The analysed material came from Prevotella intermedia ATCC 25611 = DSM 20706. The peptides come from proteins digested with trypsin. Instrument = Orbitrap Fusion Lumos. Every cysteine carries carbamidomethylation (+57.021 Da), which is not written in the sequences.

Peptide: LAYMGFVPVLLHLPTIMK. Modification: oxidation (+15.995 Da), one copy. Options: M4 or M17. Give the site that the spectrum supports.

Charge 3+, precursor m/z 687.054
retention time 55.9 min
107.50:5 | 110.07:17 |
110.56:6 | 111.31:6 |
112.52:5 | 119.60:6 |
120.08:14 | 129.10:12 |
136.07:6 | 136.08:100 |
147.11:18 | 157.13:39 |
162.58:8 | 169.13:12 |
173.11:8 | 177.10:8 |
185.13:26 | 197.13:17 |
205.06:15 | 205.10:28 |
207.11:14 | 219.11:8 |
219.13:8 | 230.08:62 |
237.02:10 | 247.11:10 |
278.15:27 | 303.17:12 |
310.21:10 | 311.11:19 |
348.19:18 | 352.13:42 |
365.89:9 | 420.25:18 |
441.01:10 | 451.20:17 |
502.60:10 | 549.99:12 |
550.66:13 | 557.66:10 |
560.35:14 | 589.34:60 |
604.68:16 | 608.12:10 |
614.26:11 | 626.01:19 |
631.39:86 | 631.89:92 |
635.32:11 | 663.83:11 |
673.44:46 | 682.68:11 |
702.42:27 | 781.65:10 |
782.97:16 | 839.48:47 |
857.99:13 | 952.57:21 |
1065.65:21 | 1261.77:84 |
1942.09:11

Supporting ion data: y5 at 589.34, y11^2 at 631.39 and y11 at 1261.77. Fit: M4, not M17. Modified at M4: LAYM(ox)GFVPVLLHLPTIMK.

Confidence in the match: 99%
Ions assigned: 110.07 [H immonium]; 120.08 [F immonium]; 129.10 [y1-H2O]; 136.08 [Y immonium]; 147.11 [y1]; 157.13 [a2]; 169.13 [VP-CO internal]; 177.10 [GF-CO internal]; 185.13 [b2]; 197.13 [VP internal]; 205.06 [M(ox)G internal]; 205.10 [GF internal]; 278.15 [y2]; 310.21 [PVL internal]; 311.11 [YM(ox) internal]; 348.19 [b3]; 352.13 [M(ox)GF internal]; 420.25 [y7^2]; 451.20 [M(ox)GFV internal]; 560.35 [PVLLH internal]; 589.34 [y5]; 631.39 [y11^2]; 631.89 [y11^2 M+1]; 673.44 [PVLLHL internal]; 702.42 [y6]; 782.97 [y14^2]; 839.48 [y7]; 952.57 [y8]; 1065.65 [y9]; 1261.77 [y11]